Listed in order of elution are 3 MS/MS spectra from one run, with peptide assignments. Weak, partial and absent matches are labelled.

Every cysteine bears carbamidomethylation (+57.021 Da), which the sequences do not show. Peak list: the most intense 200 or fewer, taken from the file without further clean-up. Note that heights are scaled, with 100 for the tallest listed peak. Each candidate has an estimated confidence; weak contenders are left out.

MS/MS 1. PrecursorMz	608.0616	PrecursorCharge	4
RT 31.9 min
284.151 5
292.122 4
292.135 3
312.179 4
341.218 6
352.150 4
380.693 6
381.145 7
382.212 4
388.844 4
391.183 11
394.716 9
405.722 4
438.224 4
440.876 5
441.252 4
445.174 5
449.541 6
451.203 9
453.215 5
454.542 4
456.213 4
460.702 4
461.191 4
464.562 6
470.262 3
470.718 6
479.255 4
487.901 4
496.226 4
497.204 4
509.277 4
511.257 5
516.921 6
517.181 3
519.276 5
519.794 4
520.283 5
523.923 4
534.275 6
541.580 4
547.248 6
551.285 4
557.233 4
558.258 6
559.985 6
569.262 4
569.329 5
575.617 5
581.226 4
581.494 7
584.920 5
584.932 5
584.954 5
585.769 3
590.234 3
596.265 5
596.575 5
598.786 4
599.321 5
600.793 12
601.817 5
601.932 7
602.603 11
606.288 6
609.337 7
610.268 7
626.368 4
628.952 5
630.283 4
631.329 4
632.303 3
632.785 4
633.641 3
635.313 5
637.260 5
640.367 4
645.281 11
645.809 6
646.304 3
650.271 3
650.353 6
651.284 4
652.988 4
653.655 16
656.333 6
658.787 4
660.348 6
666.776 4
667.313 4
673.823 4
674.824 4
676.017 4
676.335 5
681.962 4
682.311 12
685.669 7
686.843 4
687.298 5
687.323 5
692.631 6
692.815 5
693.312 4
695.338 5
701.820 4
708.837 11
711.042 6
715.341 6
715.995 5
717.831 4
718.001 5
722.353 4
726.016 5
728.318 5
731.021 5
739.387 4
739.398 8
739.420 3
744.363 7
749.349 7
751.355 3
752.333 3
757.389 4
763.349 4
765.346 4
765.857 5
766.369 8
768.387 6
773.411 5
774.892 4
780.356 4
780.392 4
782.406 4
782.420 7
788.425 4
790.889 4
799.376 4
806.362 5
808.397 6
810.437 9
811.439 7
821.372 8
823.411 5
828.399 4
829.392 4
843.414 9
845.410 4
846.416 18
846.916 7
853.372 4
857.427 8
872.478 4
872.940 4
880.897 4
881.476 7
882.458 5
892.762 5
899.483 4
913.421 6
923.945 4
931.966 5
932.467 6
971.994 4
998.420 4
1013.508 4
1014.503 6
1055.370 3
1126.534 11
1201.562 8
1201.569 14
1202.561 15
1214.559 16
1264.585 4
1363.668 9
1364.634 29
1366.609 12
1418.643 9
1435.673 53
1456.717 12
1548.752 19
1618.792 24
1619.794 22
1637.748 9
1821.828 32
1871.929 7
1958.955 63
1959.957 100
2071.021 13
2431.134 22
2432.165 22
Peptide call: IINEPTAAALAYGMDKNHKDQ[Deamidated]K
Conf.: 98%
Other candidates: n/a
Chemical formula: C105H169N29O35S | Species: Chryseobacterium nematophagum
Explained peaks:
ion	m/z
b_3	341.218
y_3	391.183
b_4	470.262
y_13³⁺	516.921
y_4	519.276
b_6-H2O	650.353
y_5	656.333
b_7	739.398
y_13-NH3²⁺	766.369
b_8	810.437
b_8 M+1	811.439
b_9	881.476
y_17²⁺	931.966
y_17²⁺ M+1	932.467
y_8	1013.508
y_9-H2O	1126.534
y_10	1201.562
y_11	1364.634
y_12-NH3	1418.643
y_12	1435.673
y_13	1548.752
y_18	1959.957

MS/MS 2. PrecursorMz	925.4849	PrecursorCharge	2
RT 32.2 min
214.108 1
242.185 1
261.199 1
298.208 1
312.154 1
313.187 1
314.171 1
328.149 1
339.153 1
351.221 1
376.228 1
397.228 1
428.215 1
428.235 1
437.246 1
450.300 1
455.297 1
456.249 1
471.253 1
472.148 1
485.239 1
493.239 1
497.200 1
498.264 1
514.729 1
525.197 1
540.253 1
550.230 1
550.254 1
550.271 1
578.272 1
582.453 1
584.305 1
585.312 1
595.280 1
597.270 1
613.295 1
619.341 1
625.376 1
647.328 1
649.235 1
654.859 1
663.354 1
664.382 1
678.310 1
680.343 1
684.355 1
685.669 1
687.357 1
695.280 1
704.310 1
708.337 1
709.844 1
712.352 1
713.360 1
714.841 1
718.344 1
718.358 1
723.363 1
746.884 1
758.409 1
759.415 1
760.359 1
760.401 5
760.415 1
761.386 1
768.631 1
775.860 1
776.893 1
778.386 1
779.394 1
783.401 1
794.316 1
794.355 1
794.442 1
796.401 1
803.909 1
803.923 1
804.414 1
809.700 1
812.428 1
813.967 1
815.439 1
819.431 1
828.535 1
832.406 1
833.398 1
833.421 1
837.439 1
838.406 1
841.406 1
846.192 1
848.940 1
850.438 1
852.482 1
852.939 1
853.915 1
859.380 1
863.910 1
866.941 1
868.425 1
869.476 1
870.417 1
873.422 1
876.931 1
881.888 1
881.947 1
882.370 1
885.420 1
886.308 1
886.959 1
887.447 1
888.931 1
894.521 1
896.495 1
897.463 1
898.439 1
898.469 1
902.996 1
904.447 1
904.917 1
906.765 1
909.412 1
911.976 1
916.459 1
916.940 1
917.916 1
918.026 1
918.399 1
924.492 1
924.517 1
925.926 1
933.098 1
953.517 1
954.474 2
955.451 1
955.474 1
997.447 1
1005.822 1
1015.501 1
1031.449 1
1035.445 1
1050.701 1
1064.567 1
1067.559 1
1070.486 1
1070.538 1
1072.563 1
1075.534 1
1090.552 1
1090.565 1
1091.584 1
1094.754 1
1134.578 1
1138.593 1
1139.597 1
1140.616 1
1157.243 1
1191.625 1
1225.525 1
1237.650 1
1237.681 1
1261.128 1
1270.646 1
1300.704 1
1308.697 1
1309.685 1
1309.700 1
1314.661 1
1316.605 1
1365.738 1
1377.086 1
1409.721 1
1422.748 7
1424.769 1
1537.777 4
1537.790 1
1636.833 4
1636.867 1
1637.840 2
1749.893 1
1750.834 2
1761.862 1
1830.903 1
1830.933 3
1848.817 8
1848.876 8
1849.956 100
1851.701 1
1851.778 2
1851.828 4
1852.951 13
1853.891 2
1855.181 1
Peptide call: VNVN[Deamidated]GGAVALGHPLGSSGSR
Conf.: 90%
Other candidates: n/a
Chemical formula: C77H128N26O27
Explained peaks:
ion	m/z
b_3	313.187
b_4	428.215
b_5	485.239
y_5	493.239
y_6	550.254
b_13-H2O²⁺	585.312
b_7-H2O	595.280
b_7	613.295
y_13²⁺	619.341
y_14²⁺	654.859
y_7	663.354
b_8	712.352
y_8	760.401
b_9	783.401
y_19-H2O²⁺	866.941
b_10	896.495
y_9	897.463
y_9 M+1	898.469
precursor-H2O²⁺	916.459
b_11	953.517
y_10	954.474
y_10 M+1	955.474
y_11	1067.559
b_12-H2O	1072.563
b_12	1090.552
y_12	1138.593
y_12 M+1	1139.597
y_13	1237.650
b_14	1300.704
y_14	1308.697
y_14 M+1	1309.700
y_15	1365.738
y_16	1422.748
y_17	1537.777
y_18	1636.833
y_18 M+1	1637.840
precursor	1849.956

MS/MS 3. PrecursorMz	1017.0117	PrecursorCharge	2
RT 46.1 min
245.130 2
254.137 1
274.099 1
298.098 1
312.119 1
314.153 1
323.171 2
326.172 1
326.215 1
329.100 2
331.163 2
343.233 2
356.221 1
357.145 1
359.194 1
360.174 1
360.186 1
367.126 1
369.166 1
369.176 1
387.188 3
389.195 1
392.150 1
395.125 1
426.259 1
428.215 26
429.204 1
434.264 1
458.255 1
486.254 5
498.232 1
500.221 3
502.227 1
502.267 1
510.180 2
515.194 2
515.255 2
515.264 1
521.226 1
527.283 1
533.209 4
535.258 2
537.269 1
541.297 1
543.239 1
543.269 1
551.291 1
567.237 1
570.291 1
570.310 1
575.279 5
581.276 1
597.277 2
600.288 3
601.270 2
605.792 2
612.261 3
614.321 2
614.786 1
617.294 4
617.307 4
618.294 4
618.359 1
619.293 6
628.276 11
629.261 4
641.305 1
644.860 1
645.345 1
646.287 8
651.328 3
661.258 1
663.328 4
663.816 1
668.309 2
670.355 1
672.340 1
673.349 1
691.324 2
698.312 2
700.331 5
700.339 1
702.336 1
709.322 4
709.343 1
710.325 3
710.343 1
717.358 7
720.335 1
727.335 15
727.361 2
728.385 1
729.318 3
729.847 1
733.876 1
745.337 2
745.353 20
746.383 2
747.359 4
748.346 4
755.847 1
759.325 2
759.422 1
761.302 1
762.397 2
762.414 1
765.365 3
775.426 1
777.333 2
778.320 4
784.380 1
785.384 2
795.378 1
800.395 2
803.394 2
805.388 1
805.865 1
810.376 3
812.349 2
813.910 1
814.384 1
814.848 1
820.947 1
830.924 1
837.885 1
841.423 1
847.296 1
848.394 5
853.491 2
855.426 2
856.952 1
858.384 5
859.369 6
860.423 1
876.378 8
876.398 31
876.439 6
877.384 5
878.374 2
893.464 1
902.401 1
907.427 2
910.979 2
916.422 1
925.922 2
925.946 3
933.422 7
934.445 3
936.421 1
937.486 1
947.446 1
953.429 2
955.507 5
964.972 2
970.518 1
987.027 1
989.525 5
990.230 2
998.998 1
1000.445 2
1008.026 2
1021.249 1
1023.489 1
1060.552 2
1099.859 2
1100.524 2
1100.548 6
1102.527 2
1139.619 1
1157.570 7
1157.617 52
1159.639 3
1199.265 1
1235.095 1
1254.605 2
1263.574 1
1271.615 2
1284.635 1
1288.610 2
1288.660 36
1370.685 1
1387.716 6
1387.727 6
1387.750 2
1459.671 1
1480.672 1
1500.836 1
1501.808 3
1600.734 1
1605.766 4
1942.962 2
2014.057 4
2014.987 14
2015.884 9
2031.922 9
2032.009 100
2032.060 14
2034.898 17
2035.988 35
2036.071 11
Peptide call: MQN[Deamidated]GTLVMPAINVNDSVTK
Conf.: 55%
Other candidates: MQ[Deamidated]NGTLVMPAINVNDSVTK (confidence 40%)
The fragments leave the site open.
Species: Chryseobacterium nematophagum
Explained peaks (top candidate):
ion	m/z
int. N[Deamidated]GTL	387.188
y_4	434.264
y_9-H2O²⁺	486.254
b_5-H2O	515.194
b_5	533.209
y_11-H2O²⁺	570.310
a_6	618.294
b_6-H2O	628.276
b_6-NH3	629.261
b_6	646.287
y_6	663.328
a_7	717.358
b_7-H2O	727.335
b_7	745.353
y_7	762.397
y_16-H2O²⁺	820.947
b_8-H2O	858.384
b_8-NH3	859.369
b_8	876.398
y_8	876.439
y_9	989.525
y_10	1060.552
y_11-H2O	1139.619
b_11	1157.570
y_11	1157.617
b_12	1271.615
y_12	1288.660
b_13	1370.685
y_13	1387.727

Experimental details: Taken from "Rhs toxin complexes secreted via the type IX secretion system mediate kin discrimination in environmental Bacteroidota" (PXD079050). The biological material was derived from Chryseobacterium nematophagum. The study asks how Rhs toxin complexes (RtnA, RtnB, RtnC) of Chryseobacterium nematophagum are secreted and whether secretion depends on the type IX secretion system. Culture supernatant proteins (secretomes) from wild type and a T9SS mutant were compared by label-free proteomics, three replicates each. The sample: material: culture supernatant (secreted proteins); time: overnight culture; extract: TCA precipitation. Proteolysis: trypsin. The spectra were recorded on timsTOF HT.